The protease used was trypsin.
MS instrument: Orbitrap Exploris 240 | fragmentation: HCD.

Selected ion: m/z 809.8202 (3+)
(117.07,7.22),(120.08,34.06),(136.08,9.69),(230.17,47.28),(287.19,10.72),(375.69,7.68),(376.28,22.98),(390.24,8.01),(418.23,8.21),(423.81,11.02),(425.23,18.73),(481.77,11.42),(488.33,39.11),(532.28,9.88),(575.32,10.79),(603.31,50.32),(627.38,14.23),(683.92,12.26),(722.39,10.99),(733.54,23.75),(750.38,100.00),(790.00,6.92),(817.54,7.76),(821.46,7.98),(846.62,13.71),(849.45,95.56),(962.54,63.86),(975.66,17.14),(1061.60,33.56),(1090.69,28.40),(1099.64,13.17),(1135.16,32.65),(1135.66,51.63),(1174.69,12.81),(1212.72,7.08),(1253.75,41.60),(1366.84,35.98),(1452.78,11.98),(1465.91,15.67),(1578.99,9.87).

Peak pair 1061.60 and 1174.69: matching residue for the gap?
Gap 113.09: leucine or isoleucine (L/I), residue mass 113.08.

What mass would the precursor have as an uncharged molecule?
From (m/z − 1.00728) × 3 we get 2426.439 Da.

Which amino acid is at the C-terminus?
K, lysine.

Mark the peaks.
376.28 (y1 +K[+229.1629]), 733.54 (y2 +K[+229.1629]), 846.62 (y3 +I), 423.81 (y3^2), 975.66 (y4 +E), 488.33 (y4^2), 1090.69 (y5 +D), 1253.75 (y6 +Y), 627.38 (y6^2), 1366.84 (y7 +L), 683.92 (y7^2), 1465.91 (y8 +V), 1578.99 (y9 +L), 790.00 (y9^2), 287.19 (b1 +[+229.1629]-G), 418.23 (b2 +M), 532.28 (b4 +GG), 603.31 (b5 +A), 750.38 (b6 +F), 849.45 (b7 +V), 962.54 (b8 +L), 1061.60 (b9 +V), 1174.69 (b10 +L), 1452.78 (b12 +YD), 390.24 (a2), 575.32 (a5), 722.39 (a6), 821.46 (a7), 120.08 (immonium F), 136.08 (immonium Y), 230.17 (whole tag)

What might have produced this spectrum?
[+229.1629]-GMGGAFVLVLYDEIK[+229.1629]K[+229.1629] 0.99

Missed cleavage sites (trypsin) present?
1 found, after K15.